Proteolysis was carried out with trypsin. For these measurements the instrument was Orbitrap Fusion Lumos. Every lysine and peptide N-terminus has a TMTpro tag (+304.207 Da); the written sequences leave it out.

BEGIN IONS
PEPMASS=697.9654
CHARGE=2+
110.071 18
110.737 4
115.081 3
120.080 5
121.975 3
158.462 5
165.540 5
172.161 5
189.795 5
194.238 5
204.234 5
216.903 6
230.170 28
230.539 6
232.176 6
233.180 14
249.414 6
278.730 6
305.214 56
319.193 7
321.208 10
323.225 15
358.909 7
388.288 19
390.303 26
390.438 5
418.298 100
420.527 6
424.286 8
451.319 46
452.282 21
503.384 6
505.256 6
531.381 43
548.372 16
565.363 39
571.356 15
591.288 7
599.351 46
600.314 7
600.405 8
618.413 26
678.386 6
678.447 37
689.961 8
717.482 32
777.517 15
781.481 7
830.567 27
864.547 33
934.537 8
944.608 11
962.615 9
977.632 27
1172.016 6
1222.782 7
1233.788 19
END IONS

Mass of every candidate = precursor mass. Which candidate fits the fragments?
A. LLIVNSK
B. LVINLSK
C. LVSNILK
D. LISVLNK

D (LISVLNK). How many b and y ions does each candidate match? 6 for A, 4 for B, 4 for C and 12 for D.

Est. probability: 99%
Annotation: [(451.319, "y1"), (565.363, "y2"), (678.447, "y3"), (777.517, "y4"), (864.547, "y5"), (977.632, "y6"), (418.298, "b1"), (531.381, "b2"), (618.413, "b3"), (717.482, "b4"), (830.567, "b5"), (944.608, "b6"), (600.405, "b3-H2O"), (390.303, "a1"), (503.384, "a2"), (305.214, "whole tag")]